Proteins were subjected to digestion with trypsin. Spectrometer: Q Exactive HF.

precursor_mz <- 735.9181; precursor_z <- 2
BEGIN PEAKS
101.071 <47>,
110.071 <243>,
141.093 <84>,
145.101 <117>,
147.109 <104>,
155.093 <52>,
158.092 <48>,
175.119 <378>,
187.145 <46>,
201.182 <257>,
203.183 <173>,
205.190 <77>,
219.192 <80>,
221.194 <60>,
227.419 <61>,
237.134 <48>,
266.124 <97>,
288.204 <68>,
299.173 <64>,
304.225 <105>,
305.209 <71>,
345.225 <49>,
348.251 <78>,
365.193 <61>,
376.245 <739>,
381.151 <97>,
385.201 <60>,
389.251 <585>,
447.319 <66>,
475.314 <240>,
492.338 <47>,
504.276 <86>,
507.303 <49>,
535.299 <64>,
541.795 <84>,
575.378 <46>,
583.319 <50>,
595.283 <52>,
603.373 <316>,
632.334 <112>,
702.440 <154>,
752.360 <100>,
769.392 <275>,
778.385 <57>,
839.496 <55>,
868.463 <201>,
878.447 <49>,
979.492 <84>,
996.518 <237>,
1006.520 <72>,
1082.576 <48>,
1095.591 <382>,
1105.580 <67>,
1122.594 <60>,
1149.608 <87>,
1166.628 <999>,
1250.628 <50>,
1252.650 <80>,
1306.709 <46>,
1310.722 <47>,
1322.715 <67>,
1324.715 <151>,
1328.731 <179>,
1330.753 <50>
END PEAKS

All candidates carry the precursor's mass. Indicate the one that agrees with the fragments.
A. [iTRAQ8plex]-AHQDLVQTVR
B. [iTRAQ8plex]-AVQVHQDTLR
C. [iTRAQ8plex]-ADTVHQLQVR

[iTRAQ8plex]-AVQVHQDTLR, option B.

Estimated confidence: 99%
Peak identities: y1 (175.119), y2 (288.204), y3 (389.251), y4 (504.276), y5 (632.334), y6 (769.392), y6++ (385.201), y7 (868.463), y8 (996.518), y9 (1095.591), b1 (376.245), b2 (475.314), b3 (603.373), b4 (702.440), b5 (839.496), b7 (1082.576), b7++ (541.795), y1-NH3 (158.092), y6-NH3 (752.360), y8-NH3 (979.492), b8-NH3 (1166.628), b8-H2O++ (583.319), a1 (348.251), a2 (447.319), a3 (575.378), internal-VH (237.134), internal-HQ (266.124), internal-QVH (365.193), internal-HQD (381.151), Imm-Q (101.071), Imm-H (110.071), cleaved tag (305.209)